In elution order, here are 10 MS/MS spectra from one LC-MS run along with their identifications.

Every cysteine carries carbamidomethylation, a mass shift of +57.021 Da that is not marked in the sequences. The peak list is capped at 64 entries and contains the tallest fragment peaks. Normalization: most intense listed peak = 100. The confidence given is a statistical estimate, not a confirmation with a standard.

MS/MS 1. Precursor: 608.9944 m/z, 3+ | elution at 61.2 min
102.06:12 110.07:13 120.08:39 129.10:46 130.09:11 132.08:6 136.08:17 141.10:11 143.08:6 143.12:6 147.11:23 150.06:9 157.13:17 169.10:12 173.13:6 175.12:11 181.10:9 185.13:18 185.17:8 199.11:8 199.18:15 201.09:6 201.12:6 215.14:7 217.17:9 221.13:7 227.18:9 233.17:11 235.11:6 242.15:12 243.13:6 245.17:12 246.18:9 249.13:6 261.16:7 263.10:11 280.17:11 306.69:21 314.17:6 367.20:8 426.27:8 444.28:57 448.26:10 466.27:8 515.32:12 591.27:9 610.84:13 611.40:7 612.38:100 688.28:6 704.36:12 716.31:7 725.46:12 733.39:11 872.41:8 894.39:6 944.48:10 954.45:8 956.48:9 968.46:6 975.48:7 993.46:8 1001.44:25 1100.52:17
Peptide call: IAEAKDEDEVIPAPTVK (almost certain)
Modifications: none; Cleavages seen: 10 of 16; Species: Candida albicans; Precursor neutral mass: 1823.961 Da
Assignments:
ion	m/z
immonium E	102.06
y1-18	129.10
y1-17	130.09
int(PA-28)	141.10
y1	147.11
a2	157.13
int(PA)	169.10
int(TV-28)	173.13
int(PT-18)	181.10
b2	185.13
int(PT)	199.11
int(AE)	201.09
int(TV)	201.12
y2	246.18
y6^2	306.69
b3	314.17
b4-18	367.20
y4-18	426.27
y4	444.28
int(PAPTV)	466.27
y5	515.32
y6	612.38
y7	725.46
b8	872.41
b9	1001.44
b10	1100.52

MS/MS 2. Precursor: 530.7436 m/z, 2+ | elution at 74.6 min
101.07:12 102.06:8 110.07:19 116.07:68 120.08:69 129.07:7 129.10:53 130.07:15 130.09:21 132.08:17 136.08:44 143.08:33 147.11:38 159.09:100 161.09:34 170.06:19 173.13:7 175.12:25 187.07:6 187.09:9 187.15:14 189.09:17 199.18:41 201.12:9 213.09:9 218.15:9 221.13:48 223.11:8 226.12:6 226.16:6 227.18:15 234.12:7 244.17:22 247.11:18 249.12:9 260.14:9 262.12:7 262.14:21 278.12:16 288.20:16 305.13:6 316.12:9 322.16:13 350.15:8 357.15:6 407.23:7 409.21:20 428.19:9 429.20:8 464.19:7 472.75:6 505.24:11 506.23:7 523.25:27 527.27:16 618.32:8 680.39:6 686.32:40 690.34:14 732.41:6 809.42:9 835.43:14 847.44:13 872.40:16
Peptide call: STWYNFDK (almost certain)
Modifications: none; Cleavages seen: 6 of 7; Species: Candida albicans; Precursor neutral mass: 1059.473 Da
Assignments:
ion	m/z
immonium F	120.08
y1-18	129.10
y1-17	130.09
immonium Y	136.08
y1	147.11
immonium W	159.09
a2	161.09
b2	189.09
int(NF-28)	234.12
int(NF)	262.12
y2	262.14
int(YN)	278.12
int(WY-28)	322.16
int(WY)	350.15
b3-18	357.15
y3	409.21
y6-17^2	428.19
int(WYN)	464.19
y4-18	505.24
y4-17	506.23
y4	523.25
y5	686.32
y6	872.40

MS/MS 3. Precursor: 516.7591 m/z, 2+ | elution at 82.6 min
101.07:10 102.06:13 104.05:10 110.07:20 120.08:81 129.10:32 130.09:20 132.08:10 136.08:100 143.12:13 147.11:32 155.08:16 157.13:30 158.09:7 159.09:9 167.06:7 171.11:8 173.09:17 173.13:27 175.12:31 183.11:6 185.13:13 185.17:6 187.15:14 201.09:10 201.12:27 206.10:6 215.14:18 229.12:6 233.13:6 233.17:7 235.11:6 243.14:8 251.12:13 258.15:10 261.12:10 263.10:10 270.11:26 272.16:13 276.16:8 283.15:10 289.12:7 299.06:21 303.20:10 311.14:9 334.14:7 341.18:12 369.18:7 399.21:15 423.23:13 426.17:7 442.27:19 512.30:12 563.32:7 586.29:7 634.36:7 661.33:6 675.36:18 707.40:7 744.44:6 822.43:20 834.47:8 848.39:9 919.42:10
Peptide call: LADFYFEK (almost certain)
Modifications: none; Cleavages seen: 6 of 7; Species: Candida albicans; Precursor neutral mass: 1031.504 Da
Assignments:
ion	m/z
immonium E	102.06
immonium F	120.08
y1-18	129.10
y1-17	130.09
immonium Y	136.08
y1	147.11
a2	157.13
b2	185.13
y2-18	258.15
a3	272.16
y2	276.16
int(ADF)	334.14
y3	423.23
int(DFY)	426.17
y4	586.29
y6	848.39
y7	919.42

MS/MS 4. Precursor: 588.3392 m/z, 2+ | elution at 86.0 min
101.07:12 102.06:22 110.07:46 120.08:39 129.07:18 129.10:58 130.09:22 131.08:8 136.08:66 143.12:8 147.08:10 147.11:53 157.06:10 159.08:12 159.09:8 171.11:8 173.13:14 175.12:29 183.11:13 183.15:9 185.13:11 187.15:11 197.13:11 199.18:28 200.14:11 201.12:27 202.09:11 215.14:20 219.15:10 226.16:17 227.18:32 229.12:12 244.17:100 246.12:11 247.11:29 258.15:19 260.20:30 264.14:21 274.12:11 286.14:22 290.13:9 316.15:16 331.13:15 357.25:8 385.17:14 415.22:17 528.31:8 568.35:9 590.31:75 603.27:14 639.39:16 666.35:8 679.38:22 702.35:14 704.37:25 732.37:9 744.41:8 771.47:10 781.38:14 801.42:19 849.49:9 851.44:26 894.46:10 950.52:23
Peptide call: QYITDVVIPK (highly likely)
Modifications: none; Cleavages seen: 4 of 9; Species: Candida albicans; Precursor neutral mass: 1174.664 Da
Assignments:
ion	m/z
a1	101.07
y1-18	129.10
y1-17	130.09
immonium Y	136.08
y1	147.11
y2-18	226.16
y2	244.17
a2	264.14
b2-18	274.12
int(TDV)	316.15
y3	357.25
int(TDVV)	415.22
b5-18	603.27
b6-18	702.35
y7	771.47
b7-18	801.42

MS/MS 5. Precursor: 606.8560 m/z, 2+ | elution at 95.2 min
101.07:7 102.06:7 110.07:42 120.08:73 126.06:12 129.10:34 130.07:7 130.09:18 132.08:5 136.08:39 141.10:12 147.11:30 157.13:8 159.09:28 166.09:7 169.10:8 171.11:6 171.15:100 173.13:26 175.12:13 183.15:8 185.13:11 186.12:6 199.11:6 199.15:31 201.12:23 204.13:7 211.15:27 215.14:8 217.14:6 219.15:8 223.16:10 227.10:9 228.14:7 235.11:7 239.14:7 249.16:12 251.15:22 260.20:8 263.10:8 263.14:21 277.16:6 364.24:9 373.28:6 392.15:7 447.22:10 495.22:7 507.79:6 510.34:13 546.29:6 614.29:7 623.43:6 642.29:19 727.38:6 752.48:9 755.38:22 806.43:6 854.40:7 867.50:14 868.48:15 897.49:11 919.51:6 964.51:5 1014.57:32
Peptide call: VVFDEIHLIK (almost certain)
Modifications: none; Cleavages seen: 8 of 9; Species: Candida albicans; Precursor neutral mass: 1211.697 Da
Assignments:
ion	m/z
immonium E	102.06
immonium H	110.07
immonium F	120.08
y1-18	129.10
y1-17	130.09
y1	147.11
a2	171.15
b2	199.15
y2	260.20
int(IHL)	364.24
y3	373.28
int(FDE)	392.15
int(DEIH)	495.22
y8^2	507.79
y4	510.34
y5	623.43
y6	752.48
y7	867.50
y8	1014.57

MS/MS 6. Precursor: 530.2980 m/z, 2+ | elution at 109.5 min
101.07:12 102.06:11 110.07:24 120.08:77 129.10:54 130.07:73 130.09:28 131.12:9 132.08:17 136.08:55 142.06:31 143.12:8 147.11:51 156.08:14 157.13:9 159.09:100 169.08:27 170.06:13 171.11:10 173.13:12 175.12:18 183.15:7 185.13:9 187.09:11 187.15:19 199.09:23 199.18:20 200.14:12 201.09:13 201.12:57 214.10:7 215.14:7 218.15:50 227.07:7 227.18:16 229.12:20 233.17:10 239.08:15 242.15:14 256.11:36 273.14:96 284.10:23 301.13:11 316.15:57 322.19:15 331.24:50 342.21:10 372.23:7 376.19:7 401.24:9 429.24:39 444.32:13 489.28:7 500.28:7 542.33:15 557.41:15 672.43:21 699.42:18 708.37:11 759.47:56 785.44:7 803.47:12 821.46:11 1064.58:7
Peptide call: NWSDLILAK (almost certain)
Modifications: none; Cleavages seen: 7 of 8; Species: Candida albicans; Precursor neutral mass: 1058.581 Da
Assignments:
ion	m/z
y1-18	129.10
y1-17	130.09
y1	147.11
immonium W	159.09
y2-18	200.14
y2-17	201.12
y2	218.15
a2	273.14
b2-17	284.10
b2	301.13
int(SDL)	316.15
y3	331.24
int(DLI)	342.21
y4	444.32
y5	557.41
y6	672.43
y7	759.47

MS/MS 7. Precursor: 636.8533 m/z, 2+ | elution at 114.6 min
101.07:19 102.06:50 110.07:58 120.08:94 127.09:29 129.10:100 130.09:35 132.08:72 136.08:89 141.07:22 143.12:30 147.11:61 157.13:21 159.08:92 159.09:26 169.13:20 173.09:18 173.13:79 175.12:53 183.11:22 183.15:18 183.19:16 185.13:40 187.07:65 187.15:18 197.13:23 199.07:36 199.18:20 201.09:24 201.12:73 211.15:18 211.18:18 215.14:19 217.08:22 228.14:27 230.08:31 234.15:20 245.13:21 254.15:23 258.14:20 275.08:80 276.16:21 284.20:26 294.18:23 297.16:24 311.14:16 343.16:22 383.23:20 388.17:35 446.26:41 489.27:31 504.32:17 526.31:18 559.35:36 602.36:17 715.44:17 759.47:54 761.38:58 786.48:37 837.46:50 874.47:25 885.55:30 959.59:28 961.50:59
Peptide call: NCLVALINLDK (highly likely)
Modifications: only the fixed ones; Cleavages seen: 7 of 10; Species: Candida albicans; Precursor neutral mass: 1271.692 Da
Assignments:
ion	m/z
y1-18	129.10
y1-17	130.09
y1	147.11
b2	275.08
b3	388.17
y4	489.27
y5	602.36
y6	715.44
y7	786.48
y8	885.55

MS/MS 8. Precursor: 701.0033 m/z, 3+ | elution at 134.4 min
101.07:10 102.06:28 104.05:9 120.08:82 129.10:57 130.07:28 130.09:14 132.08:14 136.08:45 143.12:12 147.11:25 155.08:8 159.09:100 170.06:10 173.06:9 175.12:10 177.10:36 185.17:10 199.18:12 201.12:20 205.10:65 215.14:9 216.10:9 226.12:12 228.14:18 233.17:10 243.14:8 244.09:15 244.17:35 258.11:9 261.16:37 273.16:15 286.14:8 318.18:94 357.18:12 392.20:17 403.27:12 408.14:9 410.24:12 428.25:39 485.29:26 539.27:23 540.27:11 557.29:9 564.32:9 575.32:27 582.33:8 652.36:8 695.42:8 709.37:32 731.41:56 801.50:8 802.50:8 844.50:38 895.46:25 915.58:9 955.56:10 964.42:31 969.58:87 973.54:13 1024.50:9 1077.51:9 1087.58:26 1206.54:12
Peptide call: KNWQYEDLEWGLFMNK (almost certain)
Modifications: none; Cleavages seen: 10 of 15; Species: Candida albicans; Precursor neutral mass: 2099.988 Da
Assignments:
ion	m/z
immonium Q	101.07
immonium E	102.06
immonium M	104.05
immonium F	120.08
y1-18	129.10
y1-17	130.09
immonium Y	136.08
y1	147.11
immonium W	159.09
b2-17	226.12
y2	261.16
int(GLF)	318.18
y3	392.20
int(YED)	408.14
y4	539.27
b4-17	540.27
b4	557.29
y5	652.36
y6	709.37
y7	895.46
b7	964.42
y8	1024.50
b8	1077.51
b9	1206.54

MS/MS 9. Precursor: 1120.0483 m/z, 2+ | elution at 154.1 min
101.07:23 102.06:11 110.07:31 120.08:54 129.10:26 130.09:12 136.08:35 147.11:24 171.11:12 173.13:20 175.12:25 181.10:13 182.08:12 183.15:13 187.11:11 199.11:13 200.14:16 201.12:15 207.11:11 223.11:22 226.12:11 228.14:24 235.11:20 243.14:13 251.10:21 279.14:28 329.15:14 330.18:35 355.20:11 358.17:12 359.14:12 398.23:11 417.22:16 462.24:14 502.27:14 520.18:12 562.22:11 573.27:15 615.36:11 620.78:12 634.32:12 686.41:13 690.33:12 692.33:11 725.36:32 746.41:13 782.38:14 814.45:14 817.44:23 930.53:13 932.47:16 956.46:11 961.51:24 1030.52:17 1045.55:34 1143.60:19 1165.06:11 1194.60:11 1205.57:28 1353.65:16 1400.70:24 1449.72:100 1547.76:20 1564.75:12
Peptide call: SYVDNLFEQLANENDVLQK (highly likely)
Modifications: none; Cleavages seen: 6 of 18; Species: Candida albicans; Precursor neutral mass: 2238.082 Da
Assignments:
ion	m/z
immonium Q	101.07
immonium E	102.06
immonium F	120.08
y1-18	129.10
y1-17	130.09
immonium Y	136.08
y1	147.11
a2	223.11
b2	251.10
int(VDN)	329.15
b5-17	562.22
b6	692.33
y9	1030.52
y10	1143.60
y12	1400.70
y13	1547.76

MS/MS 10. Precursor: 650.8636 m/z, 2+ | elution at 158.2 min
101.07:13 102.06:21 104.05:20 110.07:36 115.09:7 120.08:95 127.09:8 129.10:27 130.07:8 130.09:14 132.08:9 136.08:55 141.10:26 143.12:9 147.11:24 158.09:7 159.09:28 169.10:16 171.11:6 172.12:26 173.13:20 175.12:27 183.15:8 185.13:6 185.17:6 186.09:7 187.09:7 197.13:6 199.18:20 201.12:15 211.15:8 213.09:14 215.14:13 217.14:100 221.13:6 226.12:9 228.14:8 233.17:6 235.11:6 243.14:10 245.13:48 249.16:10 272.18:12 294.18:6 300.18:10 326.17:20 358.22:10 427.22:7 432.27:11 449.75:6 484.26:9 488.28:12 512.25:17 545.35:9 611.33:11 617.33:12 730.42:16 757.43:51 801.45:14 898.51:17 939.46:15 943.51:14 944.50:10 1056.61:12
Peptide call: MILWPDLWVK (almost certain)
Modifications: none; Cleavages seen: 6 of 9; Species: Candida albicans; Precursor neutral mass: 1299.713 Da
Assignments:
ion	m/z
immonium M	104.05
y1-18	129.10
y1-17	130.09
y1	147.11
immonium W	159.09
a2	217.14
b2	245.13
int(PDL)	326.17
b3	358.22
y3	432.27
int(LWPD)	512.25
y4	545.35
int(PDLWV)	611.33
y6	757.43
y7	943.51
y8	1056.61

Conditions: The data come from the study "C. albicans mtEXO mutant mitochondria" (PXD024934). The sample analysed here came from Candida albicans. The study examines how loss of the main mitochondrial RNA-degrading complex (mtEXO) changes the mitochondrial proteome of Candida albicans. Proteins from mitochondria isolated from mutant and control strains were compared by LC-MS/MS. Sample conditions: material: isolated mitochondria; extract: FASP trypsin digest. The peptides come from proteins digested with trypsin. Instrument = LTQ Orbitrap Elite; fragmentation = HCD.